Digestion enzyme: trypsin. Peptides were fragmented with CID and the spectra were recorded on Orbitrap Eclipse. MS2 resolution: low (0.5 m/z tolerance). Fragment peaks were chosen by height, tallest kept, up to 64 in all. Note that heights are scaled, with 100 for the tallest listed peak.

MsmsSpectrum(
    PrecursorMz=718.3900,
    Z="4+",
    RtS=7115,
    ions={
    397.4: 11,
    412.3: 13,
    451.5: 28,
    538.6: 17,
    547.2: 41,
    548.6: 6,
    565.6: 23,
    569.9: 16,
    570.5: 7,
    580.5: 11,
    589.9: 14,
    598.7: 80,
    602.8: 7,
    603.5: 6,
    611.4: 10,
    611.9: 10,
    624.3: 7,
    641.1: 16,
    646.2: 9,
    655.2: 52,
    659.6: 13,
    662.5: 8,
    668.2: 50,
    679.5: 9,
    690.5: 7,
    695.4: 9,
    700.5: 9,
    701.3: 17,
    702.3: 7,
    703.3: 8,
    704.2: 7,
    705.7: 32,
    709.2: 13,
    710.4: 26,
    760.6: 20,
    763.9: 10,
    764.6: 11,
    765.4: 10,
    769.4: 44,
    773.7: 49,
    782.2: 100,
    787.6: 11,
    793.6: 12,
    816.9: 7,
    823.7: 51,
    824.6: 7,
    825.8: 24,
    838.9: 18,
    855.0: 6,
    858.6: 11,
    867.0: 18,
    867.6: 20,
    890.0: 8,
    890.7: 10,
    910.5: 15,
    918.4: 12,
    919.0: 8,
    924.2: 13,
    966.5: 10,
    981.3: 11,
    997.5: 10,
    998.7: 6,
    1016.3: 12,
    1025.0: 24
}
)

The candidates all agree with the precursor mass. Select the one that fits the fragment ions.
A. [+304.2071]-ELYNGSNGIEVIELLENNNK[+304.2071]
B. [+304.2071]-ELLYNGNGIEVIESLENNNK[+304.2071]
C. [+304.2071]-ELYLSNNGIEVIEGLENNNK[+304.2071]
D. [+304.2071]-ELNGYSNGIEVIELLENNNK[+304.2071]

Answer: C, [+304.2071]-ELYLSNNGIEVIEGLENNNK[+304.2071]. Matched fragment ions of the b and y series: 9 for A, 8 for B, 17 for C and 7 for D.

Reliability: confident
Explained peaks:
y1	451.5
y7++ or b2	547.2
y2-NH3	548.6
y2	565.6
b9++	655.2
y3-NH3	662.5
y9++	668.2
y3	679.5
b11++	769.4
y11++	782.2
y4	793.6
b4	823.7
b4 isotope	824.6
b12++	825.8
y12++	838.9
b13++	890.0
y14++	924.2
y15++	981.3